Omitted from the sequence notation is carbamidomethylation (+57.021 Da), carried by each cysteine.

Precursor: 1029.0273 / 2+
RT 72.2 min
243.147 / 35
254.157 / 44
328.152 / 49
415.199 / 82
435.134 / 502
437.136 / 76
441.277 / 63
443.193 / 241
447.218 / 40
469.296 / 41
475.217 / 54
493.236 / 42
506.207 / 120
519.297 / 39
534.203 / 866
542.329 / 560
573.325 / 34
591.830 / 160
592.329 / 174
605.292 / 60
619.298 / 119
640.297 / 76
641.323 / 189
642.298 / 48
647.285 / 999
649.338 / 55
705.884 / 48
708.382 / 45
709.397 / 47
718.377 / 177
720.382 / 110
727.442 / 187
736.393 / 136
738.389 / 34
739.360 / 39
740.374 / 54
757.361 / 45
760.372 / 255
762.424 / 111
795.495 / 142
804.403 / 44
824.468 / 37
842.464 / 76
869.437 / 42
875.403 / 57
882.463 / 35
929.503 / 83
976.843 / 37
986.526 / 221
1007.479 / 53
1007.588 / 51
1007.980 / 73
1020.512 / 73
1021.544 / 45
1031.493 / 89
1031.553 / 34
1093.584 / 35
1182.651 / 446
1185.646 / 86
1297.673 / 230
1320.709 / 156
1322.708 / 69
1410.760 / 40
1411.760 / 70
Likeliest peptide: (pyro)-QYCVILDPVGSDGKPQLGK
ID confidence: 99%
Other possibilities: none found
Monoisotopic mass: 2056.0299 Da
Precursor error: +4.9 ppm
Neutral mass: 2056.040 Da
Fragment assignments: 542.329: y5 | 727.442: y7 | 842.464: y8 | 929.503: y9 | 986.526: y10 | 1182.651: y12 | 591.830: y12++ | 1297.673: y13 | 649.338: y13++ | 1410.760: y14 | 705.884: y14++ | 762.424: y15++ | 435.134: b3 | 534.203: b4 | 647.285: b5 | 760.372: b6 | 875.403: b7 | 824.468: y8-H2O | 506.207: a4 | 1020.512: parent-NH3++ | 592.329: y12++ 13C

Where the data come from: The sample was taken from Adineta vaga. Sample details: material: whole animal soluble protein extract. Proteins were digested with trypsin. Instrument | timsTOF Pro.